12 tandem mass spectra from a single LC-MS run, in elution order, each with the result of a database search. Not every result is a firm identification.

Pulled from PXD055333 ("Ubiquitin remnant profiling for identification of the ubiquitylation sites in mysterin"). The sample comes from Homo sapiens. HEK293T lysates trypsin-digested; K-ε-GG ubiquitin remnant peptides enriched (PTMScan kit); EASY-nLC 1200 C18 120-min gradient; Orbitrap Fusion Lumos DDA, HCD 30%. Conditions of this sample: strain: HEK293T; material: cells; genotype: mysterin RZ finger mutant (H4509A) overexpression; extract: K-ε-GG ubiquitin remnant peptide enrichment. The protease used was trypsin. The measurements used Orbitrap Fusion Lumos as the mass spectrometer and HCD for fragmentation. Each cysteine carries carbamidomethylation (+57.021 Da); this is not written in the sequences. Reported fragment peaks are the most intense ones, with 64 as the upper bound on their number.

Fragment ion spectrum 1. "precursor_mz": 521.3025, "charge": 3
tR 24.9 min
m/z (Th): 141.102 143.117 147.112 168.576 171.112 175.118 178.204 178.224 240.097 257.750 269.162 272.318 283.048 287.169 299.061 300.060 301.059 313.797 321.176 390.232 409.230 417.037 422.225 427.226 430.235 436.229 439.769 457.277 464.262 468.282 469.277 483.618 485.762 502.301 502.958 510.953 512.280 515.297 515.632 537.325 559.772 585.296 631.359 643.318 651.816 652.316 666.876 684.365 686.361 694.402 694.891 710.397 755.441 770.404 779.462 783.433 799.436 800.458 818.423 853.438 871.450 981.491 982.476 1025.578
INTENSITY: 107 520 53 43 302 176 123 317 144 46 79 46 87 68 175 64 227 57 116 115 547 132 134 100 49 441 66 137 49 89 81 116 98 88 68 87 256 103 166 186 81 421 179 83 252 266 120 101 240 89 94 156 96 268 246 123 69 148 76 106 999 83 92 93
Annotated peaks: nothing assigned
Call: none found

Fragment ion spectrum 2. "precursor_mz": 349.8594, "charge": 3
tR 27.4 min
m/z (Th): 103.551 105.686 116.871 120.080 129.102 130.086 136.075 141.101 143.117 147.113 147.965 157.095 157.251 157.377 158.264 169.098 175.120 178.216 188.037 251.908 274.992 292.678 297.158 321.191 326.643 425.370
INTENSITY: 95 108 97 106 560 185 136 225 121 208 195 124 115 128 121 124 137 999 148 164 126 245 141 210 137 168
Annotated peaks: nothing assigned
Call: no reliable match

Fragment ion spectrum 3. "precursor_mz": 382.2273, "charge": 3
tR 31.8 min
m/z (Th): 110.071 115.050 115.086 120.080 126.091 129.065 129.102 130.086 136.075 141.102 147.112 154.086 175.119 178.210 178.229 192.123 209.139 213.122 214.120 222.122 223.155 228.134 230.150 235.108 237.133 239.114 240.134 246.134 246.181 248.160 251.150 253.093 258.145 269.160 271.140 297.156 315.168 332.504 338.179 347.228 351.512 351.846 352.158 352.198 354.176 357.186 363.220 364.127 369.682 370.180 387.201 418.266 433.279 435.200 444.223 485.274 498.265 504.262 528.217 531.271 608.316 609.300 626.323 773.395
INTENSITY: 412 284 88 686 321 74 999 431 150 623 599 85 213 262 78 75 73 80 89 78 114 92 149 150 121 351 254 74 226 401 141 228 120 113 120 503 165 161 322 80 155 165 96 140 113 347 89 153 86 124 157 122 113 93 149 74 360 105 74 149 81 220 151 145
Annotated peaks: nothing assigned
Call: no reliable match

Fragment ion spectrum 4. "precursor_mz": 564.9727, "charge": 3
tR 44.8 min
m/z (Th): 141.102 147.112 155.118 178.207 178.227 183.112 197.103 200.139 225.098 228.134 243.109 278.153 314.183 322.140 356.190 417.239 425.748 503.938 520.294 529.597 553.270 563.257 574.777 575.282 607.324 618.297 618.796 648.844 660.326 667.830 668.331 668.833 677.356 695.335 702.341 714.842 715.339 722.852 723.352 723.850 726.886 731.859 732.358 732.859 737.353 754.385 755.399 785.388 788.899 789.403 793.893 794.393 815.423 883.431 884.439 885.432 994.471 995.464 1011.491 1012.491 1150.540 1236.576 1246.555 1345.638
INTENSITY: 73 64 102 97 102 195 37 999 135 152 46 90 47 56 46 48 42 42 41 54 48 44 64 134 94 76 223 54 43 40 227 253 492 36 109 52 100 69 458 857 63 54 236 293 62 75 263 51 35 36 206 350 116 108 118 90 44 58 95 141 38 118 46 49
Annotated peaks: nothing assigned
Call: unknown

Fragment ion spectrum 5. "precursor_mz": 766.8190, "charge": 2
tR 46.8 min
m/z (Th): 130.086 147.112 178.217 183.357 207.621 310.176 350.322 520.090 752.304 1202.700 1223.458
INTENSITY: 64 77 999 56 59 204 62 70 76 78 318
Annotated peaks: nothing assigned
Call: none found

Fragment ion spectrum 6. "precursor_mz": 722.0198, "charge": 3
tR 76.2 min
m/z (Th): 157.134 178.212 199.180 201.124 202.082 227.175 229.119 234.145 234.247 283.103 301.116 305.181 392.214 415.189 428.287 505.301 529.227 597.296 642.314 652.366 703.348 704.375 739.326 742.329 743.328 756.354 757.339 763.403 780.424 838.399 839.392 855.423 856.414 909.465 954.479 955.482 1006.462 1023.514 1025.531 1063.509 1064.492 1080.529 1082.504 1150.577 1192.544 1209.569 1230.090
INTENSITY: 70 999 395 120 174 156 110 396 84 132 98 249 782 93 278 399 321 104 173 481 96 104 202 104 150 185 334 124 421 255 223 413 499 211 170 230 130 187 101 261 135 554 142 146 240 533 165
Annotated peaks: nothing assigned
Call: none found
Several fragments fit a peptide of similar m/z: LGEDNINVVEGNEQFISASK, charge 3, m/z 721.69; its peaks: 234.145 [y(2)], 305.181 [y(3)], 392.214 [y(4)], 505.301 [y(5)], 529.227 [b(5)], 652.366 [y(6)], 756.354 [b(7)], 780.424 [y(7)], 855.423 [b(8)], 909.465 [y(8)], 1023.514 [y(9)], 1080.529 [y(10)], 1209.569 [y(11)]

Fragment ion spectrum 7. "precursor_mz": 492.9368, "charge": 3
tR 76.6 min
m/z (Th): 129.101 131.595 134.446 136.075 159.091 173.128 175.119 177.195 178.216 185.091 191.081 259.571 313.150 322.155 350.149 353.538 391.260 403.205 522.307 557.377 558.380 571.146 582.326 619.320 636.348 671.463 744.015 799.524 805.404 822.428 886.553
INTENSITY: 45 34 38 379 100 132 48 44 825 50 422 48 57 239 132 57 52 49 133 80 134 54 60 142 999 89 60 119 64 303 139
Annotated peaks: nothing assigned
Call: none found

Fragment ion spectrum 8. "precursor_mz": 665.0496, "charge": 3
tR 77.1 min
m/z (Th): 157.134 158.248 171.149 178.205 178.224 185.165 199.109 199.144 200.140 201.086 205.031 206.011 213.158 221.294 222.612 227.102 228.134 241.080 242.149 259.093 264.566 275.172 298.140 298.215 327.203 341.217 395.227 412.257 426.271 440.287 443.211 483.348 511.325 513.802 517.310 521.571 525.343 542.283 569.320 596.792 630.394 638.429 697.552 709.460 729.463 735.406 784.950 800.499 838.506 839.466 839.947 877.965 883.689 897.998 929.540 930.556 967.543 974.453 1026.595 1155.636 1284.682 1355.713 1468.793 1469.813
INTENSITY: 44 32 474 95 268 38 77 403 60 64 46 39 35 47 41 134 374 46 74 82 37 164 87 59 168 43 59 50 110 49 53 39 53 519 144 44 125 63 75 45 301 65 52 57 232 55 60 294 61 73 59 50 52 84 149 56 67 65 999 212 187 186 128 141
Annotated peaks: nothing assigned
Call: none found

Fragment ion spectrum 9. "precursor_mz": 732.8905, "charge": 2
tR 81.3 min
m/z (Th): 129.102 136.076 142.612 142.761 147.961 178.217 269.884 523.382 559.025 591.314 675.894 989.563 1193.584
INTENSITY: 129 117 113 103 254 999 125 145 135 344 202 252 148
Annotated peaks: 591.314 [y(5)], 989.563 [y(9)], 129.102 [y(1)-18]
Call: EAFQSVVLPAFEK
Assignment confidence: tentative

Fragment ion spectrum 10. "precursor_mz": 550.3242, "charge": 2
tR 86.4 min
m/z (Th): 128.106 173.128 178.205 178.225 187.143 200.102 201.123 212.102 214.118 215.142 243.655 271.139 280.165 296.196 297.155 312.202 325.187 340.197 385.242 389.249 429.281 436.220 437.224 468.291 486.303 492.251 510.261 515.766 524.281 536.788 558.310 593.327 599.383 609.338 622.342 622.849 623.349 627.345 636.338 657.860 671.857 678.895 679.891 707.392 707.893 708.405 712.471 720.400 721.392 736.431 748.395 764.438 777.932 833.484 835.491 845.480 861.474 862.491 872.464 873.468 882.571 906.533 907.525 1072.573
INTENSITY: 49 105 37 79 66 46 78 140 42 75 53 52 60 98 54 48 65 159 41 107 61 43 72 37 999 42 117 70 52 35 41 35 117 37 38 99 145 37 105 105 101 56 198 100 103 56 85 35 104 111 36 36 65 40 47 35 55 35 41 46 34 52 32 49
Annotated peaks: nothing assigned
Call: not identified

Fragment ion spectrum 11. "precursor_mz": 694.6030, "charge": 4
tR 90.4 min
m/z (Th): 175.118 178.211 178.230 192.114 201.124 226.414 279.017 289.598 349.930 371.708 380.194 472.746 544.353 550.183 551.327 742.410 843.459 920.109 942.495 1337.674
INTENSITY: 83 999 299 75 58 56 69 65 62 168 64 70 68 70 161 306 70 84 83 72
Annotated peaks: nothing assigned
Call: not identified

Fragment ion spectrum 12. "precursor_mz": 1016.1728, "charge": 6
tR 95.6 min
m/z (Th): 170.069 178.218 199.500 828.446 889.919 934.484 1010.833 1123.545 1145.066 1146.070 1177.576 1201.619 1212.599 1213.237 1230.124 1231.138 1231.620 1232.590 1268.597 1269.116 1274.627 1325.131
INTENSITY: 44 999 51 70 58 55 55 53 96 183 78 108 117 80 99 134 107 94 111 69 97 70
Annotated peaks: nothing assigned
Call: not identified